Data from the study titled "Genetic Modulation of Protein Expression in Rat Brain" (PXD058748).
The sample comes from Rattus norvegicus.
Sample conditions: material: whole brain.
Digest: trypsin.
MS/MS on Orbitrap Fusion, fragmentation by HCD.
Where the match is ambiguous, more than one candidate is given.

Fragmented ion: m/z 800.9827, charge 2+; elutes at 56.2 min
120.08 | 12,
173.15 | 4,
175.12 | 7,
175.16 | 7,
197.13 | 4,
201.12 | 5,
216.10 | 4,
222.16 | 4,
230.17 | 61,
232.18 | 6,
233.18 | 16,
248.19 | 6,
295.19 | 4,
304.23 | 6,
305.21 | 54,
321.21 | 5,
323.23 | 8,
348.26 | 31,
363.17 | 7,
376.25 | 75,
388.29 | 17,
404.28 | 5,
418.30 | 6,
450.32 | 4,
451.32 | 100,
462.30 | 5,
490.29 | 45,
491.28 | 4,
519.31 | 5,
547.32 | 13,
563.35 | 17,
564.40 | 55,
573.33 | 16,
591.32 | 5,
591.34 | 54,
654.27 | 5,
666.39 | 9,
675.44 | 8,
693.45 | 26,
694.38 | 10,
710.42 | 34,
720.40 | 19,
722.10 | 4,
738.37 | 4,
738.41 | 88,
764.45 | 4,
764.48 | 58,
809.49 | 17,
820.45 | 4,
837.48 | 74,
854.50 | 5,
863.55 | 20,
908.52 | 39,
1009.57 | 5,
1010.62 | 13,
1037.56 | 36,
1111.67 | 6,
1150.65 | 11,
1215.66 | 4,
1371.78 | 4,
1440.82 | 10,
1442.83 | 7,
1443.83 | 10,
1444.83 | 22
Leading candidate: (+304.21)-ANTFVAELK(+304.21), 99%
Mods: a TMTpro tag on the N-terminus and a TMTpro tag on K9
Molecular formula: C61[13C]14H123N13[15N]4O20
Precursor mass error: +1.7 ppm
Explained intensity: 76%
Cleavages seen: 8 of 8
Precursor neutral mass: 1599.951 Da
Residues whose order the peaks leave open: none
Peaks accounted for:
120.08 | 12 immonium F,
173.15 | 4 ?,
175.12 | 7 ?,
175.16 | 7 ?,
197.13 | 4 ?,
201.12 | 5 ?,
216.10 | 4 int(NT),
222.16 | 4 ?,
230.17 | 61 ?,
232.18 | 6 ?,
233.18 | 16 ?,
248.19 | 6 ?,
295.19 | 4 ?,
304.23 | 6 ?,
305.21 | 54 intact tag,
321.21 | 5 ?,
323.23 | 8 ?,
348.26 | 31 a1,
363.17 | 7 int(NTF),
376.25 | 75 b1,
388.29 | 17 ?,
404.28 | 5 ?,
418.30 | 6 ?,
450.32 | 4 ?,
451.32 | 100 y1,
462.30 | 5 a2,
490.29 | 45 b2,
491.28 | 4 ?,
519.31 | 5 ?,
547.32 | 13 ?,
563.35 | 17 a3,
564.40 | 55 y2,
573.33 | 16 b3-H2O,
591.32 | 5 ?,
591.34 | 54 b3,
654.27 | 5 ?,
666.39 | 9 ?,
675.44 | 8 y3-H2O,
693.45 | 26 y3,
694.38 | 10 ?,
710.42 | 34 a4,
720.40 | 19 b4-H2O,
722.10 | 4 ?,
738.37 | 4 ?,
738.41 | 88 b4,
764.45 | 4 ?,
764.48 | 58 y4,
809.49 | 17 a5,
820.45 | 4 b5-NH3,
837.48 | 74 b5,
854.50 | 5 ?,
863.55 | 20 y5,
908.52 | 39 b6,
1009.57 | 5 a7,
1010.62 | 13 y6,
1037.56 | 36 b7,
1111.67 | 6 y7,
1150.65 | 11 b8,
1215.66 | 4 ?,
1371.78 | 4 ?,
1440.82 | 10 ?,
1442.83 | 7 ?,
1443.83 | 10 ?,
1444.83 | 22 ?